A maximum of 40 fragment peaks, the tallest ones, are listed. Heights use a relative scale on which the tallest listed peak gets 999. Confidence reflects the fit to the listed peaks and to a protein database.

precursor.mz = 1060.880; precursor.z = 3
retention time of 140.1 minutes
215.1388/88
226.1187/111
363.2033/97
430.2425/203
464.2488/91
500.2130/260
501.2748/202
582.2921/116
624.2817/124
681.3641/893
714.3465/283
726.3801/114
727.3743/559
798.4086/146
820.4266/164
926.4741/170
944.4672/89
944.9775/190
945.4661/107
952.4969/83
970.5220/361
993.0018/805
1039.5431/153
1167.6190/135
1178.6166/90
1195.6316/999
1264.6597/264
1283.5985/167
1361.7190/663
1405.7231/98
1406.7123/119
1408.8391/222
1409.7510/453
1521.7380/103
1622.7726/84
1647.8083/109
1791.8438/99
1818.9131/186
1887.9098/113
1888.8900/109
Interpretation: VGSEKPGTTLPQPPPATC(cam)PPGALQAPEAPASR isolated at M+1 (highly likely)
Mods: carbamidomethylation on C18
Calculated monoisotopic mass: 3178.6081 Da
Intensity explained: 72%
Bond coverage: 14 of 31
Source protein: E3 ubiquitin-protein ligase ZNF598 (ZNF598, Q86UK7)
Location: 593-624
Organism: Homo sapiens
Precursor neutral mass: 3179.618 Da (M+1 peak)
Stretches of unproven order: V1-K5, P6-L10, P11-Q12, P14-A16, G21-A22, P26-A28, P29-R32
Explained peaks: 1195.6316 (b12); 681.3641 (y14²⁺); 993.0018 (y20²⁺); 1361.7190 (y14); 727.3743 (y7); 970.5220 (b10); 1264.6597 (y13); 430.2425 (y4); 501.2748 (b5); 1818.9131 (b18); 926.4741 (y9); 1039.5431 (y10); 798.4086 (y8); 1167.6190 (y12); 624.2817 (internal-PPPATC(cam)); 1887.9098 (y19); 226.1187 (b3-H2O); 1521.7380 (y15); 363.2033 (internal-PPPA); 464.2488 (internal-PPPAT); 1178.6166 (b12-NH3); 944.4672 (y19²⁺); 215.1388 (internal-TL); 1622.7726 (y16); 952.4969 (b10-H2O)

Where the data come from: Species of origin: Homo sapiens. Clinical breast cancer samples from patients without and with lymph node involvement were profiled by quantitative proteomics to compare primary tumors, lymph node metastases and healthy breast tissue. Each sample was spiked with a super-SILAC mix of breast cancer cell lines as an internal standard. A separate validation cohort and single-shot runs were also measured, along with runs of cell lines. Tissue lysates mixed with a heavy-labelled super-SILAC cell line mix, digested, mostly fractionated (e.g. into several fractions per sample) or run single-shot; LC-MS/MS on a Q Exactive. Enzyme: trypsin. Frag. method: HCD.